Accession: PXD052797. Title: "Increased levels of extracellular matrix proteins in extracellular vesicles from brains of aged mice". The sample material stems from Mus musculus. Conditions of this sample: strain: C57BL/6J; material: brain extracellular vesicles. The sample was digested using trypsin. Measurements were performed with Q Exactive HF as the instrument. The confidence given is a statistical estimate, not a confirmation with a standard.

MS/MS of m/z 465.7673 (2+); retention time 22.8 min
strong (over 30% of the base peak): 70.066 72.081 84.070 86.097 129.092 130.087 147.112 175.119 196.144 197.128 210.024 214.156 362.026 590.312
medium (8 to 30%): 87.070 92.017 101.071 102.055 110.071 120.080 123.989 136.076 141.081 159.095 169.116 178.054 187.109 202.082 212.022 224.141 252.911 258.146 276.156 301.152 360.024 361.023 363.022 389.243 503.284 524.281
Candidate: QIVSNLEK, 50%; QLVSNLEK, 50%
These differ only by I and L, which have the same mass.
Labelled peaks (first sequence):
  72.081 immonium V
  86.097 immonium L/I
  101.071 a(1)+
  102.055 immonium E
  130.087 y(1)-NH3+
  147.112 y(1)+
  214.156 a(2)+
  224.141 b(2)-H2O+
  258.146 y(2)-H2O+
  276.156 y(2)+
  301.152 VSN internal
  389.243 y(3)+
  503.284 y(4)+
  524.281 b(5)-H2O+
  590.312 y(5)+